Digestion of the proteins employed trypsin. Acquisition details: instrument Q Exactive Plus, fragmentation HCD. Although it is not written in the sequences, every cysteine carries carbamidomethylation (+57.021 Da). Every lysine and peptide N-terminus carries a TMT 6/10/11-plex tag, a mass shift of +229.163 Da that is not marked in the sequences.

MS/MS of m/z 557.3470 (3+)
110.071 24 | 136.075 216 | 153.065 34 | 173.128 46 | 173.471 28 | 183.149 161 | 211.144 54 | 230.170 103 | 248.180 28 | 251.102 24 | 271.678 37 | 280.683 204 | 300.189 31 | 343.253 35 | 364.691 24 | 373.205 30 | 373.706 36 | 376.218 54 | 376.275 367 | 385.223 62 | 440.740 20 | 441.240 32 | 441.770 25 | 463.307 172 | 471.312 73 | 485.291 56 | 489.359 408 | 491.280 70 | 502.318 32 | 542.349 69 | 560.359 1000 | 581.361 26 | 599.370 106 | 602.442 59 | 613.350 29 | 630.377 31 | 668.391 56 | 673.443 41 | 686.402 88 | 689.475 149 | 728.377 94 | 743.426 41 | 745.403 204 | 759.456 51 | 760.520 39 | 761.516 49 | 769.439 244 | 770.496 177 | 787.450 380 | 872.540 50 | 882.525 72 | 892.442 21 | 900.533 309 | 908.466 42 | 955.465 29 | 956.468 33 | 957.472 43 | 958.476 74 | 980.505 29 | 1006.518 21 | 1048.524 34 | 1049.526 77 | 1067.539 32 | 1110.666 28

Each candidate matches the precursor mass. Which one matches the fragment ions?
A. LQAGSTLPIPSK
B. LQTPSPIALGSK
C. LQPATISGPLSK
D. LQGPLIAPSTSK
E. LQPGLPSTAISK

The answer is A.

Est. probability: 99%
Annotated peaks: 376.275 [y1], 463.307 [y2], 560.359 [y3], 280.683 [y3++], 673.443 [y4], 770.496 [y5], 343.253 [b1], 471.312 [b2], 542.349 [b3], 599.370 [b4], 686.402 [b5], 787.450 [b6], 900.533 [b7], 1110.666 [b9], 271.678 [y3-H2O++], 581.361 [b4-H2O], 668.391 [b5-H2O], 769.439 [b6-H2O], 882.525 [b7-H2O], 759.456 [a6], 872.540 [a7], 183.149 [internal LP-CO], 211.144 [internal LP], 230.170 [intact tag]